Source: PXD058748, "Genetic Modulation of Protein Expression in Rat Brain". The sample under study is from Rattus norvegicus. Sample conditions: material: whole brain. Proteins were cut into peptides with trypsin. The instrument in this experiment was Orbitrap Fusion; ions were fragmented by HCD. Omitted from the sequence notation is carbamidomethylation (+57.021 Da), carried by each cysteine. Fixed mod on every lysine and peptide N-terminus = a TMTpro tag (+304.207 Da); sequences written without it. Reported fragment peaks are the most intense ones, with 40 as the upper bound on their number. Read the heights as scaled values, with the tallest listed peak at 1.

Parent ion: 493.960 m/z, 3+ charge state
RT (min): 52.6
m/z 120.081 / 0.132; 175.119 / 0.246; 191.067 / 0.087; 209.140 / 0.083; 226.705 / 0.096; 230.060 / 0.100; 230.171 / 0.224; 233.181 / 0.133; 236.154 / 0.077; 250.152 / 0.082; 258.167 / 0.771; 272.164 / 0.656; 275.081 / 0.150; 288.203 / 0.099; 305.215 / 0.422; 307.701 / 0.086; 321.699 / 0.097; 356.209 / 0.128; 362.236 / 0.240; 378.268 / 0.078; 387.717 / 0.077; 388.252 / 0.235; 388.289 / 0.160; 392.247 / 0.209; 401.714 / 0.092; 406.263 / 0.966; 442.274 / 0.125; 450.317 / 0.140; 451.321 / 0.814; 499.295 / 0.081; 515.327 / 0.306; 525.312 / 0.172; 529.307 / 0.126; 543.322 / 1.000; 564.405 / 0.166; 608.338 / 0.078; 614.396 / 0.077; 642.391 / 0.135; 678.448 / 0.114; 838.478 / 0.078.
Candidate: THVCNLK
Confidence: near certain
Lower-ranked matches: none found
Bonds covered: 6 of 6; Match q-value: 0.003; From protein: Muskelin (Mkln1, Q99PV3); Protein's organism: Rattus norvegicus; Observed mass: 1478.858 Da
Assigned peaks: 272.164 -> b2 2+ | 275.081 -> int CN | 305.215 -> intact tag | 321.699 -> b3 2+ | 378.268 -> a1 | 401.714 -> b4 2+ | 406.263 -> b1 | 451.321 -> y1 | 515.327 -> a2 | 525.312 -> b2-H2O | 543.322 -> b2 | 564.405 -> y2 | 614.396 -> a3 | 642.391 -> b3 | 678.448 -> y3 | 838.478 -> y4